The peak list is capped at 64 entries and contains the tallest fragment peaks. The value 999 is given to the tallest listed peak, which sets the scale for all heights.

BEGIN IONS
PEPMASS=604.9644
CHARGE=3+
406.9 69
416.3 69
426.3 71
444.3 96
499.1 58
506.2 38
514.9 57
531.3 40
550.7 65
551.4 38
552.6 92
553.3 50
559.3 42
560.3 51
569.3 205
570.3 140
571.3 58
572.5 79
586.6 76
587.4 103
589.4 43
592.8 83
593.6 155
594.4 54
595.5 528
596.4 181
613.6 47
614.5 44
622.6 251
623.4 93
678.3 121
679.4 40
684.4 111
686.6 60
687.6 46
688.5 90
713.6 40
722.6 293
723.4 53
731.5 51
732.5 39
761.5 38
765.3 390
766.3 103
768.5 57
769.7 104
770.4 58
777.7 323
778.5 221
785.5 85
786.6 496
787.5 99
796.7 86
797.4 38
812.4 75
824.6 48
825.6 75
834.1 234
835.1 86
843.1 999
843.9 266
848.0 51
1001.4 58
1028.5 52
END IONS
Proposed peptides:
1. KLQAESQSEKDMYQK, 0.99
PTMs: none | Error: -0.5 ppm | Share of listed intensity explained: 38% | Bond coverage: 9 of 14 | Observed mass: 1811.871 Da | Residues the ladder does not order: A4-E5, S6-Q7, S8-E9, Y13-K15
Peak identities: 514.9 y8++; 553.3 b5-NH3; 569.3 y4; 622.6 y10++; 684.4 y5; 688.5 b12++; 722.6 y12++; 785.5 b7; 786.6 y13++; 812.4 y6; 834.1 b14++ or y14-H2O++; 843.1 y14++; 1001.4 b9; 1028.5 y8

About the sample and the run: Derived from Magallana gigas. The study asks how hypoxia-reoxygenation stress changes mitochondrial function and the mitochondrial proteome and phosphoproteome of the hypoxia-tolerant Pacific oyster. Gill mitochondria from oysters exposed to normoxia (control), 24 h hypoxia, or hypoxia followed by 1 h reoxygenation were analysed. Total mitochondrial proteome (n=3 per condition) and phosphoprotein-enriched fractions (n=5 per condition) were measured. Protein cleavage by trypsin. Fragments were measured at unit resolution, so match them within 0.5 m/z.